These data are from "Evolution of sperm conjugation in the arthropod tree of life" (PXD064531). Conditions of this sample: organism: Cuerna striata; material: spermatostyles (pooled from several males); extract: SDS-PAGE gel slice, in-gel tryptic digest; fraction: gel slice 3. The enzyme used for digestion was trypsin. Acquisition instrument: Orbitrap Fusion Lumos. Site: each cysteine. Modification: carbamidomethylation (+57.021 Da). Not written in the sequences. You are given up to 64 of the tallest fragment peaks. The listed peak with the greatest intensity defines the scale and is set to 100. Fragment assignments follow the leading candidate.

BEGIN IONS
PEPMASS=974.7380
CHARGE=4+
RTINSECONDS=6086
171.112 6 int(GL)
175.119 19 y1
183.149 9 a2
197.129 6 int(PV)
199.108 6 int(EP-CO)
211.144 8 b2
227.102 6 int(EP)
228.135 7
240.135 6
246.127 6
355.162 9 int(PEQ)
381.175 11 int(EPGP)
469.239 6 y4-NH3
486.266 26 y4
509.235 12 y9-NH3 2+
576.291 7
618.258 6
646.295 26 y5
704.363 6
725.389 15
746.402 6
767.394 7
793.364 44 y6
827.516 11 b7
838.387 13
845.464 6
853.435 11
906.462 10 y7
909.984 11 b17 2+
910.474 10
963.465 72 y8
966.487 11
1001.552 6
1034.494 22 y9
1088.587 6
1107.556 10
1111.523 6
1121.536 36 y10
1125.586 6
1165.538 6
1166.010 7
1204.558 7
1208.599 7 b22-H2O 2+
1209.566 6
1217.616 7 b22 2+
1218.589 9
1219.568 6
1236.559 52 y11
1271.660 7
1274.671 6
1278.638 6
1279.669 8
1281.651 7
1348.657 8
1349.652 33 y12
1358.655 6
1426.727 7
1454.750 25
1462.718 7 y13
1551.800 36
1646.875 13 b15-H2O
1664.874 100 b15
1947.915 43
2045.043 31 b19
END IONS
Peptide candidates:
* LPPHLIRPPCLPGSEPGPEQTCLLDSAGLFCPVDR (0.90)
Modifications: only the fixed ones
Matched intensity: 64%
Source protein: Uncharacterized protein (g.13270, A0A1B6F1L2)
Location: 60-94
Neutral mass: 3894.923 Da